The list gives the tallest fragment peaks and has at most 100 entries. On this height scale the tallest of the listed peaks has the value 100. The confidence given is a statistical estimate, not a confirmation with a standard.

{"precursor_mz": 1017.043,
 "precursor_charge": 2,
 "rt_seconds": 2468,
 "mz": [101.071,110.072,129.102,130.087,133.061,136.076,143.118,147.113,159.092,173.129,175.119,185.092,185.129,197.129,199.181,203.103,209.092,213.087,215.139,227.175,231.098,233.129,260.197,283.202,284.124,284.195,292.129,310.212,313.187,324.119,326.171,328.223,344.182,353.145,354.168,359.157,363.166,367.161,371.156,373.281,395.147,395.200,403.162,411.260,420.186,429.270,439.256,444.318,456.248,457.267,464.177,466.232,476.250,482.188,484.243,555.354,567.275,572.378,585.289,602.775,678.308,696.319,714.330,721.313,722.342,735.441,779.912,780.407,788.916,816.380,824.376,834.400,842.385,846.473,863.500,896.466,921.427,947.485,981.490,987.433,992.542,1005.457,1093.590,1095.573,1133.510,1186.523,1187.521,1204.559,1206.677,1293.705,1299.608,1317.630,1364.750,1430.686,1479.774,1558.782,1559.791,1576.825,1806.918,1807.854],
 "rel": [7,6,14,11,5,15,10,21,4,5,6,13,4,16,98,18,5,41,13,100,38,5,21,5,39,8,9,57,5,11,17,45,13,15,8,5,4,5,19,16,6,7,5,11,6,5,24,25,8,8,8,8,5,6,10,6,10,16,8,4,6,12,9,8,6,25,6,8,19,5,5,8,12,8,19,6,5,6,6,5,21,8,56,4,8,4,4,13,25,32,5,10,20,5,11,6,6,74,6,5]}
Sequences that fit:
1. ILTEPDASLTEQYQALLK (99%)
Chemical formula: C91H149N21O31 | Calculated monoisotopic mass: 2032.0728 Da | Intensity explained: 77% | Bonds covered: 16 of 17
Fragment assignments:
101.071	immonium Q
129.102	y1-H2O
130.087	y1-NH3
136.076	immonium Y
147.113	y1
185.092	int PD-CO
185.129	int AL
197.129	int LT-H2O
199.181	a2
203.103	int TE-CO
213.087	int PD
215.139	int LT
227.175	b2
231.098	int TE
260.197	y2
284.124	int PDA
292.129	int QY
310.212	b3-H2O
313.187	int QAL
326.171	int LTE-H2O
328.223	b3
344.182	int LTE
359.157	int TEQ
363.166	int YQA
371.156	int PDAS
373.281	y3
420.186	int QYQ
429.270	a4
439.256	b4-H2O
444.318	y4
457.267	b4
476.250	int YQAL
484.243	int PDASL
555.354	y5-NH3
572.378	y5
585.289	int PDASLT
735.441	y6
779.912	y14-H2O++
780.407	y14-NH3++
788.916	y14++
846.473	y7-NH3
863.500	y7
992.542	y8
1093.590	y9
1206.677	y10
1293.705	y11
1364.750	y12
1479.774	y13
1559.791	y14-NH3
1576.825	y14
1806.918	y16

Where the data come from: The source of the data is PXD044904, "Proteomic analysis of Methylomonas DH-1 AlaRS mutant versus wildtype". organism=Methylomonas sp. Enzyme used for proteolysis: trypsin. Spectra were recorded on Q Exactive Plus using HCD fragmentation.